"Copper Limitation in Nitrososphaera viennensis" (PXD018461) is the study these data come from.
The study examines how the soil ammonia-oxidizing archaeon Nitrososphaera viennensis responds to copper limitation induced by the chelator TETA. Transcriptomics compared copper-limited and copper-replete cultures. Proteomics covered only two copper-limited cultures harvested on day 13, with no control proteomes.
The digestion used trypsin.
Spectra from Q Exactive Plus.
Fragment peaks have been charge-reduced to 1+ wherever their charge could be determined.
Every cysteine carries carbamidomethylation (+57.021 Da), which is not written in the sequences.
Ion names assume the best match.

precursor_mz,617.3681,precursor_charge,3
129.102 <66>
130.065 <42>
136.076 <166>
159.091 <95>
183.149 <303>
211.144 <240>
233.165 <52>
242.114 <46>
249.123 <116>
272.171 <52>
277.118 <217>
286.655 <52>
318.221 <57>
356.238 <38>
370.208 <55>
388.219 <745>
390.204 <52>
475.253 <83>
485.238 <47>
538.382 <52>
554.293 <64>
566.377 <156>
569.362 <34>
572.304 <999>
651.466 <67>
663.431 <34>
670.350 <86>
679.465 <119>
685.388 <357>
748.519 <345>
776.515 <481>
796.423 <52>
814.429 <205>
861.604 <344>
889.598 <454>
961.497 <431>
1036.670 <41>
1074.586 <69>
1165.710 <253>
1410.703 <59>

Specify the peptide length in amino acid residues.
It contains 17 residues.

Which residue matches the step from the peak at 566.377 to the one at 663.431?
Spacing 97.054 -> proline (P), residue mass 97.053.

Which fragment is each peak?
{"y4": 388.219, "y5 +S": 475.253, "y6 +P": 572.304, "y6^2+": 286.655, "y7 +L": 685.388, "y8 +E": 814.429, "y9 +F": 961.497, "y10 +I": 1074.586, "b3 +AKR": 356.238, "b5 +PI": 566.377, "b6 +P": 663.431, "b7 +L": 776.515, "b8 +I": 889.598, "b9 +F": 1036.670, "b10 +E": 1165.710, "y1-18": 129.102, "y4-18": 370.208, "y6-18": 554.293, "y8-18": 796.423, "a5": 538.382, "a7": 748.519, "a8": 861.604, "int. PI-28": 183.149, "int. PI": 211.144, "int. SPG": 242.114, "int. FE-28": 249.123, "int. FE": 277.118, "int. IFE": 390.204}

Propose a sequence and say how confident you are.
AKRPIPLIFELPSPGSK, 0.99

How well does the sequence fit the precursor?
m/z calculated: 617.3681. Resulting error: 0.0 ppm.

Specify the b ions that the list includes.
b3, b5, b6, b7, b8, b9 and b10.

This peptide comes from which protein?
Archaeal A1A0-type ATP synthase, subunit F (atpF, A0A060HNI0), residues 66 to 82.